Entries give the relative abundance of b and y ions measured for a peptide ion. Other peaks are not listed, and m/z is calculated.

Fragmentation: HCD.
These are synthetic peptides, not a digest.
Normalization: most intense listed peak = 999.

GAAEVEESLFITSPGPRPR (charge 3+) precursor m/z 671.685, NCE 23
129.066 ... 82 = b2, 175.119 ... 21 = y1, 200.103 ... 128 = b3, 329.146 ... 222 = b4, 340.204 ... 26 = y6++,
383.720 ... 28 = y7++, 428.214 ... 135 = b5, 434.243 ... 72 = y8++, 490.785 ... 25 = y9++, 557.257 ... 40 = b6,
564.320 ... 181 = y10++, 620.862 ... 85 = y11++, 664.378 ... 235 = y12++, 686.299 ... 29 = b7, 728.899 ... 296 = y13++,
793.420 ... 999 = y14++, 842.954 ... 843 = y15++, 907.476 ... 488 = y16++, 942.994 ... 397 = y17++

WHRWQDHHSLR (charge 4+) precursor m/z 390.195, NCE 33
175.119 ... 502 = y1, 256.651 ... 606 = y4++, 288.203 ... 165 = y2, 324.146 ... 66 = b2, 325.180 ... 373 = y5++,
333.667 ... 30 = b4++, 375.235 ... 999 = y3, 382.694 ... 13 = y6++, 397.696 ... 17 = b5++, 412.211 ... 38 = y9+++,
455.209 ... 55 = b6++, 457.897 ... 215 = y10+++, 480.247 ... 38 = b3, 512.294 ... 553 = y4, 539.763 ... 29 = y8++,
617.813 ... 14 = y9++, 649.353 ... 70 = y5, 666.326 ... 17 = b4, 794.385 ... 17 = b5, 909.411 ... 65 = b6

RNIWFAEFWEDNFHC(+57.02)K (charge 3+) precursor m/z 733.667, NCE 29
147.113 ... 491 = y1, 307.143 ... 232 = y2, 359.195 ... 121 = b5++, 444.202 ... 174 = y3, 568.235 ... 97 = y8++,
570.315 ... 133 = b4, 591.271 ... 123 = y4, 717.383 ... 277 = b5, 788.420 ... 283 = b6, 820.341 ... 333 = y6,
917.463 ... 999 = b7, 949.383 ... 449 = y7, 1064.531 ... 507 = b8, 1135.463 ... 439 = y8, 1282.531 ... 146 = y9

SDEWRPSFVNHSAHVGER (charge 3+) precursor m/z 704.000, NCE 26
175.119 ... 449 = y1, 361.183 ... 317 = y3, 446.723 ... 608 = y8++, 460.251 ... 400 = y4, 597.310 ... 481 = y5,
668.347 ... 999 = y6, 678.310 ... 339 = b11++, 718.855 ... 286 = y13++, 721.826 ... 377 = b12++, 755.379 ... 883 = y7,
757.345 ... 316 = b13++, 825.874 ... 765 = b14++, 875.408 ... 647 = b15++, 892.438 ... 301 = y8, 968.440 ... 399 = b17++,
1005.442 ... 270 = b8, 1218.554 ... 676 = b10

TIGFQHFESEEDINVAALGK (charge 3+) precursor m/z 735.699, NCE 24
147.113 ... 20 = y1, 204.134 ... 57 = y2, 215.139 ... 189 = b2, 272.160 ... 21 = b3, 317.218 ... 31 = y3,
388.255 ... 37 = y4, 393.248 ... 11 = y8++, 419.229 ... 9 = b4, 459.293 ... 91 = y5, 480.732 ... 11 = b8++,
524.248 ... 9 = b9++, 558.361 ... 55 = y6, 588.770 ... 22 = b10++, 653.291 ... 31 = b11++, 672.404 ... 200 = y7,
710.804 ... 133 = b12++, 767.346 ... 36 = b13++, 785.488 ... 78 = y8, 824.368 ... 37 = b14++, 829.905 ... 51 = y15++,
873.902 ... 27 = b15++, 893.934 ... 17 = y16++, 900.515 ... 87 = y9, 909.421 ... 19 = b16++, 944.939 ... 9 = b17++,
960.457 ... 36 = b8, 967.468 ... 60 = y17++, 995.979 ... 999 = y18++, 1029.557 ... 69 = y10, 1047.489 ... 17 = b9,
1052.521 ... 17 = y19++, 1158.600 ... 18 = y11, 1176.532 ... 11 = b10, 1245.632 ... 21 = y12, 1305.575 ... 14 = b11,
1374.675 ... 8 = y13, 1420.602 ... 41 = b12, 1521.743 ... 15 = y14, 1533.686 ... 7 = b13

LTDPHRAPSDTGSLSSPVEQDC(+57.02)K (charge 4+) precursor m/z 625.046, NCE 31
147.113 ... 70 = y1, 215.139 ... 57 = b2, 307.143 ... 411 = y2, 330.166 ... 46 = b3, 422.170 ... 185 = y3,
438.200 ... 999 = y7++, 445.881 ... 35 = b13+++, 481.716 ... 178 = y8++, 488.254 ... 34 = b9++, 512.586 ... 28 = b15+++,
545.767 ... 94 = b10++, 550.229 ... 188 = y4, 564.278 ... 24 = b5, 596.291 ... 71 = b11++, 624.802 ... 225 = b12++,
668.318 ... 752 = b13++, 679.272 ... 630 = y5, 720.379 ... 43 = b6, 724.860 ... 249 = b14++, 768.376 ... 228 = b15++,
778.340 ... 301 = y6, 784.357 ... 35 = b22+++, 791.416 ... 68 = b7, 811.892 ... 190 = b16++, 875.393 ... 587 = y7,
962.425 ... 92 = y8, 1049.457 ... 54 = y9, 1335.629 ... 22 = b13

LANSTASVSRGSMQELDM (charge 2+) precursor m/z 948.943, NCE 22
150.058 ... 49 = y1, 185.128 ... 170 = b2, 265.085 ... 247 = y2, 299.171 ... 232 = b3, 386.203 ... 134 = b4,
487.251 ... 124 = b5, 507.212 ... 108 = y4, 635.271 ... 147 = y5, 695.841 ... 141 = b14++, 760.362 ... 999 = b15++,
766.311 ... 137 = y6, 816.904 ... 371 = b16++, 874.418 ... 780 = b17++, 987.522 ... 172 = b10, 1131.575 ... 282 = b12,
1153.498 ... 677 = y10, 1252.566 ... 155 = y11, 1262.616 ... 495 = b13, 1339.598 ... 585 = y12, 1390.674 ... 411 = b14,
1410.635 ... 407 = y13, 1511.683 ... 225 = y14, 1519.717 ... 255 = b15, 1598.715 ... 128 = y15

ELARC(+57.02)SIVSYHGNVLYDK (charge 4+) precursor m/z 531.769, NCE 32
147.113 ... 555 = y1, 243.134 ... 135 = b2, 262.140 ... 293 = y2, 425.203 ... 253 = y3, 473.243 ... 508 = y8++,
498.924 ... 251 = y13+++, 538.287 ... 133 = y4, 554.775 ... 199 = y9++, 598.291 ... 575 = y10++, 604.302 ... 155 = y15+++,
627.981 ... 332 = y16+++, 637.356 ... 83 = y5, 647.825 ... 999 = y11++, 665.675 ... 95 = y17+++, 704.367 ... 126 = y12++,
717.335 ... 102 = b6, 808.420 ... 356 = y7, 945.479 ... 186 = y8, 1195.574 ... 84 = y10

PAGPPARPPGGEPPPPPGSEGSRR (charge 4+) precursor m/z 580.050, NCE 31
169.097 ... 262 = b2, 175.119 ... 31 = y1, 226.119 ... 157 = b3, 238.140 ... 19 = y4++, 323.171 ... 22 = b4,
324.185 ... 13 = b7++, 347.181 ... 11 = y10+++, 379.532 ... 28 = y11+++, 411.883 ... 133 = y12+++, 423.215 ... 8 = y8++,
471.741 ... 50 = y9++, 475.274 ... 10 = y4, 491.261 ... 5 = b6, 520.268 ... 113 = y10++, 542.780 ... 141 = b12++,
557.613 ... 16 = y17+++, 568.794 ... 141 = y11++, 591.307 ... 74 = b13++, 604.316 ... 22 = y5, 609.647 ... 11 = y18+++,
617.320 ... 409 = y12++, 633.326 ... 27 = y19+++, 639.833 ... 11 = b14++, 647.362 ... 11 = b7, 665.677 ... 385 = y20+++,
688.359 ... 9 = b15++, 691.348 ... 9 = y6, 698.028 ... 285 = y21+++, 717.035 ... 999 = y22+++, 738.863 ... 10 = y15++,
740.714 ... 525 = y23+++, 748.370 ... 8 = y7, 785.412 ... 14 = b17++, 787.390 ... 23 = y16++, 835.916 ... 24 = y17++,
845.422 ... 38 = y8, 942.475 ... 42 = y9, 998.011 ... 12 = y20++, 1039.528 ... 30 = y10, 1084.553 ... 41 = b12,
1136.581 ... 9 = y11